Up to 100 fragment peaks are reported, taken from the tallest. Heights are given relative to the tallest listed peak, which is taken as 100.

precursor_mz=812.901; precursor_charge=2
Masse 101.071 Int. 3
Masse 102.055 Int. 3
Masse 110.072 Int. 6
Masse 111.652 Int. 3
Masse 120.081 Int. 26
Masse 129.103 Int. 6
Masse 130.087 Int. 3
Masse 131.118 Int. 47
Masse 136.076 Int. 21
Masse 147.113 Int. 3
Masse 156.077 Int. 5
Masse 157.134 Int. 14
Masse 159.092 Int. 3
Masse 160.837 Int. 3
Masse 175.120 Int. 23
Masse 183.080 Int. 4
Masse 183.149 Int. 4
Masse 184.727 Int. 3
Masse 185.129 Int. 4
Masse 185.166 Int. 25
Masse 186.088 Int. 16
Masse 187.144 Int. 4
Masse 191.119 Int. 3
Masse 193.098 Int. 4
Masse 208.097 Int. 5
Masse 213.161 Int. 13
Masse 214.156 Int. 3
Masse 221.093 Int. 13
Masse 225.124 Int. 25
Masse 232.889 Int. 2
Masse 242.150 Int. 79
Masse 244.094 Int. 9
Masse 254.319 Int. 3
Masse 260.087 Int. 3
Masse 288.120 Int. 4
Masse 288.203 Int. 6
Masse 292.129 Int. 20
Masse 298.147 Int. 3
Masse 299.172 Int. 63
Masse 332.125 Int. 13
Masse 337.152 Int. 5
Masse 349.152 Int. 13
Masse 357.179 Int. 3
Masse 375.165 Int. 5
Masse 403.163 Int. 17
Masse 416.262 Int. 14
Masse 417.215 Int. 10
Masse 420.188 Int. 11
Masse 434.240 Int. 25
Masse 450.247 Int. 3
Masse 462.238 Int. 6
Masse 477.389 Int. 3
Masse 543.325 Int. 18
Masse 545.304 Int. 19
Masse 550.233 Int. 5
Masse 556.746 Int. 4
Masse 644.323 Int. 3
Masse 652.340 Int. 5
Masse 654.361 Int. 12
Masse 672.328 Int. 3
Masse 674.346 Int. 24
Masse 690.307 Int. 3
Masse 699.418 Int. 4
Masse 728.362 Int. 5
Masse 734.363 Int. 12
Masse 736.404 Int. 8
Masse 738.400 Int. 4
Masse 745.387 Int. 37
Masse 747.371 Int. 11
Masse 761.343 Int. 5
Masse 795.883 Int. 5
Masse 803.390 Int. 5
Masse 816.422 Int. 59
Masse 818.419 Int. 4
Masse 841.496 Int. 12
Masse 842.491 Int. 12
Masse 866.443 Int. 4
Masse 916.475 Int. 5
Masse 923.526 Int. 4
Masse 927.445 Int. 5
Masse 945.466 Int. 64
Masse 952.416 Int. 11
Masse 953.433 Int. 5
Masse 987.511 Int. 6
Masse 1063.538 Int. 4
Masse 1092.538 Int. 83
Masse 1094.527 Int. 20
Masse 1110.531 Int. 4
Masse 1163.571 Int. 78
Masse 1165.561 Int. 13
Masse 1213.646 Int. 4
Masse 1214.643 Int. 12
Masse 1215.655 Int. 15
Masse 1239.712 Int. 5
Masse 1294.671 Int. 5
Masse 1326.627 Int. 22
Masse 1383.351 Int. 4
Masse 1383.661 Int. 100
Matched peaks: [(101.071, "immonium Q"), (102.055, "immonium E"), (120.081, "immonium F"), (136.076, "immonium Y"), (175.120, "y(1)"), (186.088, "internal QG"), (193.098, "internal GY-CO"), (214.156, "a(2)"), (221.093, "internal GY"), (225.124, "b(2)-NH3"), (242.150, "b(2)"), (288.203, "y(2)"), (292.129, "internal GYA"), (299.172, "b(3)"), (349.152, "internal QGY"), (416.262, "y(3)"), (420.188, "internal QGYA"), (434.240, "a(4)"), (462.238, "b(4)"), (545.304, "y(4)"), (674.346, "y(5)"), (728.362, "y(6)-NH3"), (745.387, "y(6)"), (816.422, "y(7)"), (927.445, "y(8)-H2O"), (945.466, "y(8)"), (1092.538, "y(9)"), (1163.571, "y(10)"), (1326.627, "y(11)"), (1383.661, "y(12)")]
Potential peptides:
* LQGYAFEAAEEQLR (0.99)
Modifications: none; Matched intensity: 64%; Protein's organism: Homo sapiens; Neutral mass: 1623.787 Da; Residues whose order the peaks leave open: L1-Q2

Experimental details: Origin (species): Homo sapiens. Recorded for this sample: method: Q Exactive, LC-MS/MS. Dissociation method: HCD.